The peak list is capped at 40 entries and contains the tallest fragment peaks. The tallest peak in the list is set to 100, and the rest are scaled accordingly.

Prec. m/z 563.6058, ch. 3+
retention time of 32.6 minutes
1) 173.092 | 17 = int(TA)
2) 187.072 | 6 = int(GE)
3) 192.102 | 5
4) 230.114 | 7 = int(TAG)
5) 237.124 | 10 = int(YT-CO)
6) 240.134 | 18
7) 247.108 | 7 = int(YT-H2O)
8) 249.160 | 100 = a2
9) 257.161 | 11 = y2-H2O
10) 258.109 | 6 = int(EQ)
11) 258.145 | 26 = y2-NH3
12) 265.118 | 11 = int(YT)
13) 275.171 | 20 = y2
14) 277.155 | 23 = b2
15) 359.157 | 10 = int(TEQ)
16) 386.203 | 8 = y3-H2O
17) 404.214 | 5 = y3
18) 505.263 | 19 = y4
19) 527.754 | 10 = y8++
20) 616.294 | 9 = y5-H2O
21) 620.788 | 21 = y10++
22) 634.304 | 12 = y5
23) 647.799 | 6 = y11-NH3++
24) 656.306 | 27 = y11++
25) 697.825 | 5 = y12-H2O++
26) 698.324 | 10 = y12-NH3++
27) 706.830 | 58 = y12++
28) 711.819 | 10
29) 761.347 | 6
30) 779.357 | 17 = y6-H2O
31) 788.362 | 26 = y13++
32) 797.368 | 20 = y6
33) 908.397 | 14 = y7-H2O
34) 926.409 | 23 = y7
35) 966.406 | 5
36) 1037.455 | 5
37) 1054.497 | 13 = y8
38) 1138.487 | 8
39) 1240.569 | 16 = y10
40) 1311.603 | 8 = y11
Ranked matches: {"IYTAGEKEYETEQK": "99%"}
Chemical formula: C74H113N17O28 | Monoisotopic mass: 1687.7941 Da | Mass error: +0.9 ppm | Share of listed intensity explained: 91% | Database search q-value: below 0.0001 | Observed mass: 1687.796 Da | Order not shown by the fragments: G5-E6, Q13-K14

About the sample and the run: The sample was prepared from Entamoeba histolytica HM-1:IMSS. Experimental condition: strain: HM-1:IMSS; material: trophozoites; genotype: HA-EhRacM overexpression; treatment: DSP crosslinking; medium: BIS medium; extract: anti-HA co-immunoprecipitation eluate. Digestion of the proteins employed trypsin. Acquisition was done on Orbitrap Fusion Lumos.